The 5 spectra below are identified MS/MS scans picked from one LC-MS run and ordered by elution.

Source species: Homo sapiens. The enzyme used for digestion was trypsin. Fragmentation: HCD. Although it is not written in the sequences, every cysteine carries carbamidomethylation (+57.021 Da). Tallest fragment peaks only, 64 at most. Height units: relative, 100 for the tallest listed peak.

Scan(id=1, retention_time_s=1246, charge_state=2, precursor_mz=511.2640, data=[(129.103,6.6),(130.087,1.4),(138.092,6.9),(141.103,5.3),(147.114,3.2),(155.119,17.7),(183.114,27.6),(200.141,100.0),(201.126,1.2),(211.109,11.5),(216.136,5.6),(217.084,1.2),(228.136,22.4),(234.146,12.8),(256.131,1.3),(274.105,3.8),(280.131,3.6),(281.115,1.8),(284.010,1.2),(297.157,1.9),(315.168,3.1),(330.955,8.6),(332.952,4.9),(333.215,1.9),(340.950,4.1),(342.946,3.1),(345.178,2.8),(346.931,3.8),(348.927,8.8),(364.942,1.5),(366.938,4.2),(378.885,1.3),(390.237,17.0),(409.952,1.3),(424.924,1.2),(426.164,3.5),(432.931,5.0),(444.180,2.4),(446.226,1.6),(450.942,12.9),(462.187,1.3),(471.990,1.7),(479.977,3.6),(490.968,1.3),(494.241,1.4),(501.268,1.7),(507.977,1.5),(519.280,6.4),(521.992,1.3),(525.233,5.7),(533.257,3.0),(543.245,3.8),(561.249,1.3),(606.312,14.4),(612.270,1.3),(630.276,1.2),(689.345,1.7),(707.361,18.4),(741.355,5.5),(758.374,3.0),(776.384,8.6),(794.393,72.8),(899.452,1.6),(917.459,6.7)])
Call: NLSTSEGVSK (0.99)
Fragment assignments: 147.114 -> y1 | 234.146 -> y2 | 333.215 -> y3 | 390.237 -> y4 | 519.280 -> y5 | 606.312 -> y6 | 707.361 -> y7 | 794.393 -> y8 | 228.136 -> b2 | 315.168 -> b3 | 129.103 -> y1-H2O | 130.087 -> y1-NH3 | 216.136 -> y2-H2O | 501.268 -> y5-H2O | 689.345 -> y7-H2O | 345.178 -> y7-H2O++ | 776.384 -> y8-H2O | 211.109 -> b2-NH3 | 297.157 -> b3-H2O | 200.141 -> a2 | 183.114 -> int. LS-H2O | 201.126 -> int. LS | 217.084 -> int. SE | 274.105 -> int. SEG

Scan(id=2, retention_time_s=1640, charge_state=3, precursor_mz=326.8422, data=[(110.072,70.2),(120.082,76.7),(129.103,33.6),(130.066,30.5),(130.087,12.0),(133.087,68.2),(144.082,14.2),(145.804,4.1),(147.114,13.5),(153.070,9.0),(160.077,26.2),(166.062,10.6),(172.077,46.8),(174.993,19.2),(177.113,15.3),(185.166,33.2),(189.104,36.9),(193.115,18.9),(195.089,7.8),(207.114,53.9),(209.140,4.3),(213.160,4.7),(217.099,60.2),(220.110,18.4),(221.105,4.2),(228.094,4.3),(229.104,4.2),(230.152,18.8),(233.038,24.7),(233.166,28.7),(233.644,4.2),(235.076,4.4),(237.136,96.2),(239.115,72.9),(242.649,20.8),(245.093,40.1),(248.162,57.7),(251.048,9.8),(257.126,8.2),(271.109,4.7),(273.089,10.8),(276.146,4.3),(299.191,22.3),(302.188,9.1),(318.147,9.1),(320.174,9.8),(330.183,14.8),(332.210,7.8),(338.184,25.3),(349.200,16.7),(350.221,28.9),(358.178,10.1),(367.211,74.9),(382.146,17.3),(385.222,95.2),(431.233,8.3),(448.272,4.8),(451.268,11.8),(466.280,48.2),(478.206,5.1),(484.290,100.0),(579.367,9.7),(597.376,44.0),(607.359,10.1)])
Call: M[Oxidation]SFIVHTK (0.99)
Fragment assignments: 147.114 -> y1 | 248.162 -> y2 | 385.222 -> y3 | 193.115 -> y3++ | 484.290 -> y4 | 242.649 -> y4++ | 597.376 -> y5 | 299.191 -> y5++ | 235.076 -> b2 | 382.146 -> b3 | 129.103 -> y1-H2O | 130.087 -> y1-NH3 | 230.152 -> y2-H2O | 367.211 -> y3-H2O | 466.280 -> y4-H2O | 233.644 -> y4-H2O++ | 579.367 -> y5-H2O | 318.147 -> b3-CH4SO | 431.233 -> b4-CH4SO | 185.166 -> int. IV-CO | 209.140 -> int. VH-CO | 213.160 -> int. IV | 221.105 -> int. HT-H2O | 237.136 -> int. VH | 239.115 -> int. HT | 320.174 -> int. VHT-H2O | 338.184 -> int. VHT | 350.221 -> int. IVH | 451.268 -> int. IVHT | 110.072 -> immonium H | 120.082 -> immonium F

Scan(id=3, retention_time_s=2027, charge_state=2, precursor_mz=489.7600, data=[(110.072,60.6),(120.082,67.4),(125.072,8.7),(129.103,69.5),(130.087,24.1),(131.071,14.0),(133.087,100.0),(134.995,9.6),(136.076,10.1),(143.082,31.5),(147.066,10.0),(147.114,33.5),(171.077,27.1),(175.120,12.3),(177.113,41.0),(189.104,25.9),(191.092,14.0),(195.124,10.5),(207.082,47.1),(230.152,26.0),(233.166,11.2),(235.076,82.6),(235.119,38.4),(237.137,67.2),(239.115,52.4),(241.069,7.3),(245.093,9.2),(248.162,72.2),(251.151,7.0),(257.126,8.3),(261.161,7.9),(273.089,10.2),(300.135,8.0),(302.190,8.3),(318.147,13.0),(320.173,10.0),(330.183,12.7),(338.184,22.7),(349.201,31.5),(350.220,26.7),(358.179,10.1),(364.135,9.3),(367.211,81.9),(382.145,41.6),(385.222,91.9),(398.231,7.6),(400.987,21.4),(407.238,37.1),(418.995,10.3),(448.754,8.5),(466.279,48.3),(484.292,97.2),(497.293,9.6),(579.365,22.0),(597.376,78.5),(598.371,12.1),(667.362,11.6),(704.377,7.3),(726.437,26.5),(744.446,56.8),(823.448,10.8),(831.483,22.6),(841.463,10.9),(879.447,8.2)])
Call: M[Oxidation]SFIVHTK (0.99)
Fragment assignments: 147.114 -> y1 | 248.162 -> y2 | 385.222 -> y3 | 484.292 -> y4 | 597.376 -> y5 | 744.446 -> y6 | 831.483 -> y7 | 235.076 -> b2 | 382.145 -> b3 | 129.103 -> y1-H2O | 130.087 -> y1-NH3 | 230.152 -> y2-H2O | 367.211 -> y3-H2O | 466.279 -> y4-H2O | 579.365 -> y5-H2O | 726.437 -> y6-H2O | 407.238 -> y7-H2O++ | 171.077 -> b2-CH4SO | 318.147 -> b3-CH4SO | 364.135 -> b3-H2O | 667.362 -> b6-CH4SO | 207.082 -> a2 | 233.166 -> int. FI-CO | 237.137 -> int. VH | 239.115 -> int. HT | 261.161 -> int. FI | 320.173 -> int. VHT-H2O | 338.184 -> int. VHT | 350.220 -> int. IVH | 497.293 -> int. FIVH | 110.072 -> immonium H | 120.082 -> immonium F

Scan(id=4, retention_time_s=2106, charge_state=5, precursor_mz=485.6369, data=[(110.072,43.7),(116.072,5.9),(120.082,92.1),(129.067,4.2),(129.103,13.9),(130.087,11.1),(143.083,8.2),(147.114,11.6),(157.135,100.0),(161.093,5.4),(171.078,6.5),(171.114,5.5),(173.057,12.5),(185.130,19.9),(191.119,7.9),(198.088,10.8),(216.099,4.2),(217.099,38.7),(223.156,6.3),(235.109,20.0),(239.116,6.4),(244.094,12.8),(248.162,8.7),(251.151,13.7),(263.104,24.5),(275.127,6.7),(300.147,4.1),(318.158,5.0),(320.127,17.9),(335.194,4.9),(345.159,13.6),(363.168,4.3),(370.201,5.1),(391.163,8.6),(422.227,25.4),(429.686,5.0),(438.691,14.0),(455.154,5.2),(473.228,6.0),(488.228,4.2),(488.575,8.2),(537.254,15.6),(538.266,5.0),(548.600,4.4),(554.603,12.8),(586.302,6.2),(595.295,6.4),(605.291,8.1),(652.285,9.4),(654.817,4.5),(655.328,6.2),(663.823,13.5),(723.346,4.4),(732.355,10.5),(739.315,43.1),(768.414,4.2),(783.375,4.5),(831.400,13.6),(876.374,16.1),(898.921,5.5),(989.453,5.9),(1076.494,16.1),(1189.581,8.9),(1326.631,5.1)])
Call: AIFDGASTPTHHLSLHSDDSSTK (0.99)
Fragment assignments: 147.114 -> y1 | 248.162 -> y2 | 335.194 -> y3 | 422.227 -> y4 | 537.254 -> y5 | 652.285 -> y6 | 739.315 -> y7 | 876.374 -> y8 | 438.691 -> y8++ | 989.453 -> y9 | 1076.494 -> y10 | 1189.581 -> y11 | 595.295 -> y11++ | 1326.631 -> y12 | 663.823 -> y12++ | 732.355 -> y13++ | 488.575 -> y13+++ | 831.400 -> y15++ | 554.603 -> y15+++ | 185.130 -> b2 | 129.103 -> y1-H2O | 130.087 -> y1-NH3 | 116.072 -> y2-NH3++ | 429.686 -> y8-H2O++ | 654.817 -> y12-H2O++ | 723.346 -> y13-H2O++ | 157.135 -> a2 | 129.067 -> int. GA | 173.057 -> int. DG | 198.088 -> int. GAS-H2O | 216.099 -> int. GAS | 223.156 -> int. HL-CO | 235.109 -> int. FD-CO | 239.116 -> int. TH | 244.094 -> int. DGA | 251.151 -> int. HL | 263.104 -> int. FD | 275.127 -> int. HH | 320.127 -> int. FDG | 391.163 -> int. FDGA | 455.154 -> int. HSDD | 473.228 -> int. PTHH | 110.072 -> immonium H | 120.082 -> immonium F

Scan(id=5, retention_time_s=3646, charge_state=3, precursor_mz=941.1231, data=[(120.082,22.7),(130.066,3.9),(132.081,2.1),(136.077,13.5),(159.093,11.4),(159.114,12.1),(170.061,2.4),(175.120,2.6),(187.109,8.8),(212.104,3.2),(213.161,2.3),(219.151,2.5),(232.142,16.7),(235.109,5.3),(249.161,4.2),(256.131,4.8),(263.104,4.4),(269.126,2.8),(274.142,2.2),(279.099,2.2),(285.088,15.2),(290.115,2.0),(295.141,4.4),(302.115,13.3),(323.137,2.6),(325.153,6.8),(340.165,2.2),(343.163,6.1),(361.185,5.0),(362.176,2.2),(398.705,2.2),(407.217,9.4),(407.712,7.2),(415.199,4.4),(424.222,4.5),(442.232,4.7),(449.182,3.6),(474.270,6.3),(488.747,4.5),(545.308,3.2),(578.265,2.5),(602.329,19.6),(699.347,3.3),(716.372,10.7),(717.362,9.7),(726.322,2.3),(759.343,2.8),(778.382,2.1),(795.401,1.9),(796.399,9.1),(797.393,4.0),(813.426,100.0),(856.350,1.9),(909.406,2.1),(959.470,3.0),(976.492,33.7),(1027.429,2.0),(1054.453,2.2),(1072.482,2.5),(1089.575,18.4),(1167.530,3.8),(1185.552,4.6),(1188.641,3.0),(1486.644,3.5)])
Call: SVSSVGNYDYIWDFVLYPNGALEGR (0.99)
Fragment assignments: 175.120 -> y1 | 232.142 -> y2 | 361.185 -> y3 | 474.270 -> y4 | 545.308 -> y5 | 602.329 -> y6 | 716.372 -> y7 | 813.426 -> y8 | 407.217 -> y8++ | 976.492 -> y9 | 488.747 -> y9++ | 1089.575 -> y10 | 1188.641 -> y11 | 187.109 -> b2 | 274.142 -> b3 | 909.406 -> b9 | 1185.552 -> b11 | 699.347 -> y7-NH3 | 796.399 -> y8-NH3 | 398.705 -> y8-NH3++ | 959.470 -> y9-NH3 | 717.362 -> y13-NH3++ | 256.131 -> b3-H2O | 343.163 -> b4-H2O | 442.232 -> b5-H2O | 1054.453 -> b10-H2O | 1167.530 -> b11-H2O | 159.114 -> a2 | 212.104 -> int. PN | 213.161 -> int. VL | 235.109 -> int. DF-CO | 263.104 -> int. DF | 269.126 -> int. PNG | 279.099 -> int. YD | 302.115 -> int. WD | 340.165 -> int. PNGA | 362.176 -> int. DFV | 415.199 -> int. IWD | 449.182 -> int. WDF | 578.265 -> int. DYIW | 120.082 -> immonium F | 136.077 -> immonium Y | 159.093 -> immonium W